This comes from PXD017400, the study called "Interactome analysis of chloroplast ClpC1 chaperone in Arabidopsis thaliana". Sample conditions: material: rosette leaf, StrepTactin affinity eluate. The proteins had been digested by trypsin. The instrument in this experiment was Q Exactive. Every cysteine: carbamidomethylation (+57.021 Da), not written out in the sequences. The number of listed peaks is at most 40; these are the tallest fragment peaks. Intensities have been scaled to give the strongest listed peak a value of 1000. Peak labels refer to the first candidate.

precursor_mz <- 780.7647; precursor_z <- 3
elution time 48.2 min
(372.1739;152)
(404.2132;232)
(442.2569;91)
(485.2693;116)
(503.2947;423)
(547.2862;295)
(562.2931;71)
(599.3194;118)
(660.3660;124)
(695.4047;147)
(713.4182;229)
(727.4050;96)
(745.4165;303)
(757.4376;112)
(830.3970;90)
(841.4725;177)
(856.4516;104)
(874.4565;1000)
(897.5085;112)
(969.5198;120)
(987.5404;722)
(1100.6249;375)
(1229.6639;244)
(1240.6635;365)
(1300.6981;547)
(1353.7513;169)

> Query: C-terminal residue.
K, lysine.

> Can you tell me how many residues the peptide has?
21 residues long.

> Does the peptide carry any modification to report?
Modifications to report: none.

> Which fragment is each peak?
372.1739 -> IEE internal | 404.2132 -> y3 | 485.2693 -> b9++ | 695.4047 -> b7-H2O | 713.4182 -> b7 | 727.4050 -> y6-H2O | 745.4165 -> y6 | 841.4725 -> b8 | 856.4516 -> y7-H2O | 874.4565 -> y7 | 969.5198 -> b9 | 987.5404 -> y8 | 1100.6249 -> y9 | 1229.6639 -> y10 | 1240.6635 -> b12 | 1300.6981 -> y11 | 1353.7513 -> b13

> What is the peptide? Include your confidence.
#1 AKEIATVQQAAELIEELVQEK | good

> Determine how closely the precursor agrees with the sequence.
The m/z should be 780.7601 in theory, so the error is +5.9 ppm.

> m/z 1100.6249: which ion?
What appears at m/z 1100.6249 is y9, namely the last 9 residues (LIEELVQEK), charge 1+.

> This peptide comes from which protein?
Acyl carrier protein 5, chloroplastic (ACP5, O04652), residues 117 to 137 (shared; other genes: 1).

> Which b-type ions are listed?
b7, b8, b9, b12 and b13.